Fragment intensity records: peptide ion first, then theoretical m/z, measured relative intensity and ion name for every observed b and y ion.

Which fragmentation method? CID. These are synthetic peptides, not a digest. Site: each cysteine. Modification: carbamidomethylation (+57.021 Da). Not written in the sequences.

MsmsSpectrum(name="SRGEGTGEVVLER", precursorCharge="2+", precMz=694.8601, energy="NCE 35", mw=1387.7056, ms2=[(1214.6012,100.0,"b12"),(959.5156,84.6,"y9"),(615.3824,53.9,"y5"),(774.3376,53.9,"b8"),(1145.5797,53.9,"y11"),(972.4745,46.1,"b10"),(801.4465,38.5,"y7"),(873.4061,38.5,"b9"),(430.2045,30.8,"b4"),(1085.5586,30.8,"b11"),(902.4942,23.1,"y8"),(244.1404,15.4,"b2"),(417.2456,15.4,"y3"),(487.2259,15.4,"b5"),(516.3140,15.4,"y4"),(588.2736,15.4,"b6"),(651.3441,15.4,"y12²⁺"),(607.8042,7.7,"b12²⁺"),(744.4250,7.7,"y6")])

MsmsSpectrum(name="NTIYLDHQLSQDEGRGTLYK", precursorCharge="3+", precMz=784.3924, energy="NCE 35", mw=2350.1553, ms2=[(1011.9976,100.0,"y17²⁺"),(1068.5397,36.0,"y18²⁺"),(930.4659,32.0,"y16²⁺"),(873.9239,24.0,"y15²⁺"),(816.4105,23.0,"y14²⁺"),(1103.0322,14.0,"b19²⁺"),(462.2509,7.0,"y8²⁺"),(1021.5005,7.0,"b18²⁺"),(747.8810,5.0,"y13²⁺"),(329.1819,4.0,"b3"),(923.4945,4.0,"y8"),(627.3097,3.0,"y11²⁺"),(857.4152,3.0,"b7"),(1428.6754,3.0,"b12"),(397.7296,2.0,"y7²⁺"),(492.2453,2.0,"b4"),(683.8517,2.0,"y12²⁺"),(714.8413,2.0,"b12²⁺"),(720.3563,2.0,"b6"),(1098.5579,2.0,"b9"),(310.1761,1.0,"y2"),(581.3293,1.0,"y5"),(583.7936,1.0,"y10²⁺"),(794.4519,1.0,"y7"),(807.8734,1.0,"b14²⁺"),(964.9585,1.0,"b17²⁺"),(985.4738,1.0,"b8"),(1253.6121,1.0,"y11")])

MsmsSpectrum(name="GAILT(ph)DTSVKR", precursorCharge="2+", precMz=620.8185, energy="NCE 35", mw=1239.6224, ms2=[(590.3621,100.0,"y5"),(705.3890,74.0,"y6"),(556.7892,51.0,"y9²⁺"),(489.3144,31.0,"y4"),(242.1499,30.0,"b3"),(303.2139,24.0,"y2"),(886.4030,24.0,"y7"),(592.3077,22.0,"y10²⁺"),(500.2472,17.0,"y8²⁺"),(355.2340,13.0,"b4"),(651.2750,12.0,"b6"),(443.7051,11.0,"y7²⁺"),(752.3226,11.0,"b7"),(402.2823,10.0,"y3"),(999.4871,10.0,"y8"),(295.6847,9.0,"y5²⁺"),(533.7626,8.0,"b10²⁺"),(536.2480,7.0,"b5"),(1112.5712,7.0,"y9"),(1066.5181,5.0,"b10"),(175.1190,4.0,"y1"),(938.4230,4.0,"b9"),(839.3546,3.0,"b8"),(353.1981,2.0,"y6²⁺")])

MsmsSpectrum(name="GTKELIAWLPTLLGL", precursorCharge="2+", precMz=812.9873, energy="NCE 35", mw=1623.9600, ms2=[(726.4760,100.0,"y7"),(899.4985,95.0,"b8"),(1012.5826,69.0,"b9"),(613.3920,65.0,"y6"),(642.3821,36.0,"b6"),(983.5924,31.0,"y9"),(713.4192,21.0,"b7"),(912.5553,21.0,"y8"),(718.9292,14.0,"b13²⁺"),(747.4399,13.0,"b14²⁺"),(662.3872,11.0,"b12²⁺"),(1323.7671,10.0,"b12"),(529.2980,5.0,"b5"),(733.9527,5.0,"y13²⁺"),(1096.6765,4.0,"y10"),(1210.6830,4.0,"b11"),(555.3213,3.0,"b10²⁺"),(784.4766,3.0,"y14²⁺"),(302.2074,2.0,"y3"),(415.2915,1.0,"y4"),(416.2140,1.0,"b4"),(1436.8512,1.0,"b13")])

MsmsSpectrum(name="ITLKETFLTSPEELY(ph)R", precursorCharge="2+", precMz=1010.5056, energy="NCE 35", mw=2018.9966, ms2=[(973.4026,100.0,"y7"),(886.3706,93.0,"y6"),(1074.4503,66.0,"y8"),(946.5608,44.0,"b8"),(1187.5344,37.0,"y9"),(1334.6028,33.0,"y10"),(1047.6085,32.0,"b9"),(1134.6405,27.0,"b10"),(1435.6505,27.0,"y11"),(846.8976,20.0,"y13²⁺"),(531.2327,19.0,"y3"),(833.4767,19.0,"b7"),(903.4397,14.0,"y14²⁺"),(418.1486,12.0,"y2"),(585.3607,10.0,"b5"),(686.4083,10.0,"b6"),(1564.6931,10.0,"y12"),(567.8239,8.0,"b10²⁺"),(660.2753,8.0,"y4"),(789.3179,8.0,"y5"),(456.3181,4.0,"b4"),(953.9636,4.0,"y15²⁺"),(1360.7358,4.0,"b12"),(1489.7784,3.0,"b13"),(801.9349,2.0,"b14²⁺"),(1602.8625,2.0,"b14"),(1845.8922,2.0,"b15"),(328.2231,1.0,"b3"),(473.7840,1.0,"b8²⁺"),(782.8502,1.0,"y12²⁺"),(1231.6932,1.0,"b11"),(1692.7881,1.0,"y13")])

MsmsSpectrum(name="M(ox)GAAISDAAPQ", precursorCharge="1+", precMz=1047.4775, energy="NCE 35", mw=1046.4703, ms2=[(804.3557,100.0,"b9"),(772.3835,16.0,"y8"),(733.3185,11.0,"b8"),(900.4421,11.0,"y10"),(901.4084,6.0,"b10"),(662.2814,5.0,"b7"),(588.2624,3.0,"y6"),(460.2224,2.0,"b5"),(701.3464,2.0,"y7")])